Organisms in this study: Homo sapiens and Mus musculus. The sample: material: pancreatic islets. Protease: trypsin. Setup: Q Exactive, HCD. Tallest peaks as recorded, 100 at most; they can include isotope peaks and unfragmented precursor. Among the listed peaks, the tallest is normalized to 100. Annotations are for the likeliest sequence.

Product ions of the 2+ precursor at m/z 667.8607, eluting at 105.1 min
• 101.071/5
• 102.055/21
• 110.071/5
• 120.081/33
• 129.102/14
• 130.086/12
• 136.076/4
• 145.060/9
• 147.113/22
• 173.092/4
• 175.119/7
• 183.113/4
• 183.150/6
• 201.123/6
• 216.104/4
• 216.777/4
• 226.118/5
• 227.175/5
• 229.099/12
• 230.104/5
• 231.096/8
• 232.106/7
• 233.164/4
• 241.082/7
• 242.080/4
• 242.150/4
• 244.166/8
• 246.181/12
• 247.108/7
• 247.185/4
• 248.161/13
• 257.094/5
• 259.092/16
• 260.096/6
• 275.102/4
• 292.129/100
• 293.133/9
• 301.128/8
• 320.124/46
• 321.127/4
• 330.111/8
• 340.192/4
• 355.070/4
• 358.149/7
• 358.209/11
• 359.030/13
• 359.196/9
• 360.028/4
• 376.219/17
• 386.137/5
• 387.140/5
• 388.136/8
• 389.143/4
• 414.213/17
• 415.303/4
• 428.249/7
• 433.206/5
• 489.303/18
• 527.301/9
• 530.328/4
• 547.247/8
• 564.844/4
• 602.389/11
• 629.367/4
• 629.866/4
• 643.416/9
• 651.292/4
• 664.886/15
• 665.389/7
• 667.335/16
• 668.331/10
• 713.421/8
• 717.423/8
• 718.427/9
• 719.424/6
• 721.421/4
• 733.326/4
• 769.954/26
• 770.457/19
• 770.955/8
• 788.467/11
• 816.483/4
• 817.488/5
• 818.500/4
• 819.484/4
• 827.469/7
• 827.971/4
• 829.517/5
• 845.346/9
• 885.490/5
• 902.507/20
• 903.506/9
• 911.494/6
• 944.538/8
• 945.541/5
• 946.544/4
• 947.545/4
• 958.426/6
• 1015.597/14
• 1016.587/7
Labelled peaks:
y1 +K	147.113
y2 +T	248.161
y3 +Q	376.219
y4 +I	489.303
y5 +L	602.389
y6 +W	788.467
y7 +N	902.507
y8 +I	1015.597
b2 +[+57.0215]-DF	320.124
b3 +I	433.206
b4 +N	547.247
b5 +W	733.326
y1-H2O	129.102
y1-NH3	130.086
y3-H2O	358.209
y3-NH3	359.196
y7-NH3	885.490
a1	145.060
a2	292.129
LI internal	227.175
IQ internal	242.150
NW internal	301.128
INW internal	414.213
INWL internal	527.301
Imm-Q	101.071
Imm-F	120.081
a2 isotope	293.133
b2 isotope	321.127
y7 isotope	903.506
Best candidate: [+57.0215]-DFINWLIQTK (70%)